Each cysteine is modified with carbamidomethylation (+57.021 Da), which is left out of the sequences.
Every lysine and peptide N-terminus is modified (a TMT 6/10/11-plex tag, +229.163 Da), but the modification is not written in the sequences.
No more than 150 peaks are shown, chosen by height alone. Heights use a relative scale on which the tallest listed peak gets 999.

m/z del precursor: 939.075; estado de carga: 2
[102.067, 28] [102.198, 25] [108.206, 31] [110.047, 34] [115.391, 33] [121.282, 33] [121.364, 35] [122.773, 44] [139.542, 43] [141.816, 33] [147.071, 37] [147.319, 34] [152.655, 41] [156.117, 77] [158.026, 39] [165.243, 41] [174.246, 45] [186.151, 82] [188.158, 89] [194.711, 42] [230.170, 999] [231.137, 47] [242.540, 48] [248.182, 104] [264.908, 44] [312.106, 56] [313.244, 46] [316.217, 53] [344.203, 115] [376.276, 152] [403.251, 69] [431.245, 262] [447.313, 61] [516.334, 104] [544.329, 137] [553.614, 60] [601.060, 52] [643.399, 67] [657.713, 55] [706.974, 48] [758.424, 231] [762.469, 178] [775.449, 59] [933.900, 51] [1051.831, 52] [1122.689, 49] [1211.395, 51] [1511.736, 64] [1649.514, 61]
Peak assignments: tag ion (230.170) | a1 (316.217) | y1 (376.276) | a2 (403.251) | b2 (431.245) | y2 (447.313) | a3 (516.334) | b3 (544.329) | b4 (643.399) | b5 (758.424) | y5 (762.469)
Putative IDs:
1) NSLVDKPFAAK (0.99)
Mods: only the fixed ones
Theoretical neutral mass: 1876.1391 Da
Matched intensity: 55%
Cleavages seen: 7 of 10
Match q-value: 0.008
Protein match: Four and a half LIM domains protein 2 (FHL2, Q14192)
Observed mass: 1876.135 Da
Order taken from the database: N1-S2, P7-A9

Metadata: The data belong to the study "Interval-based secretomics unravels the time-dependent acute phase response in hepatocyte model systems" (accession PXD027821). Origin (species): Homo sapiens. Experimental condition: material: secretome (cell culture supernatant). Digest: trypsin. What were the spectra measured on? Q Exactive.